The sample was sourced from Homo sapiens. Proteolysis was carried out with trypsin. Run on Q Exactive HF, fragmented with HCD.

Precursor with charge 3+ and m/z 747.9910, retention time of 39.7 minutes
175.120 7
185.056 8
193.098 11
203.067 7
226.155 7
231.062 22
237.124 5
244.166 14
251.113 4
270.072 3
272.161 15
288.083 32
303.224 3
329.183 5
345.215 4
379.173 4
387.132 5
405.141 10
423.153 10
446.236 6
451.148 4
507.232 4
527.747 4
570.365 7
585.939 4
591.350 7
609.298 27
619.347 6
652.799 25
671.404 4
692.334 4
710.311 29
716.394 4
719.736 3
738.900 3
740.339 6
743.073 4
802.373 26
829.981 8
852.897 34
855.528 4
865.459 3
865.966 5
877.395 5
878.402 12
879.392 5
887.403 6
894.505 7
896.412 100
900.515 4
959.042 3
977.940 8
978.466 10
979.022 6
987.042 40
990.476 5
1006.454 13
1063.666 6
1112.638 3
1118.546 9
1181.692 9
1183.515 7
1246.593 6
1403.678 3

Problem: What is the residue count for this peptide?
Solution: It has 19 residues.

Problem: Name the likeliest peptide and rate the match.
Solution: DDGYSTK[Propionyl]DSYSSRDYPSSR, probability 0.90

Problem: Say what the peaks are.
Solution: 175.120 is y1; 203.067 is a2; 231.062 is b2; 270.072 is b3-18; 288.083 is b3; 423.153 is a4; 446.236 is y4; 451.148 is b4; 527.747 is y9(2+); 609.298 is y5; 652.799 is y11(2+); 710.311 is y12(2+); 802.373 is y13(2+); 852.897 is y14(2+); 887.403 is y15-18(2+); 896.412 is y15(2+); 977.940 is y16(2+); 1006.454 is y17(2+)

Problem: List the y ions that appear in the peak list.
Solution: y1, y4, y5, y9, y11, y12, y13, y14, y15, y16 and y17.

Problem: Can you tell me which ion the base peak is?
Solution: m/z: 896.412 | Ion: y15(2+) | Description: the last 15 residues (STKDSYSSRDYPSSR), charge 2+

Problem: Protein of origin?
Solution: RNA-binding motif protein, X chromosome (RBMX, P38159), residues 211 to 229 (not unique: other genes encoding it, 1).